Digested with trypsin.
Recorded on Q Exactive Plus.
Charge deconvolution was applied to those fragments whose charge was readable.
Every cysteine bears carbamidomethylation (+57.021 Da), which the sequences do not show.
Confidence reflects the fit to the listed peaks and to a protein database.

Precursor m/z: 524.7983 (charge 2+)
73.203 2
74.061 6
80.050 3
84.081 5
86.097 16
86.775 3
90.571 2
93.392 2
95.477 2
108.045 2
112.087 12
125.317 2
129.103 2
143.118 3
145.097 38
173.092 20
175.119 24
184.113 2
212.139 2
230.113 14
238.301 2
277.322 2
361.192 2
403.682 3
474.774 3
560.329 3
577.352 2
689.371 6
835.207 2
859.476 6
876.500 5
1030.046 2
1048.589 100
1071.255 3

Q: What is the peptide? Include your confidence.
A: TAGLEVFRR
Confidence: almost certain
Other possibilities: none close

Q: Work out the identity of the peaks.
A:
175.119,y1
577.352,y4
876.500,y7
173.092,b2
230.113,b3
560.329,y4-NH3
689.371,y5-NH3
859.476,y7-NH3
74.061,a1
145.097,a2
1048.589,precursor
86.097,immonium L/I
112.087,immonium R-NH3

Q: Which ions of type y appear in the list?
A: y1, y4 and y7.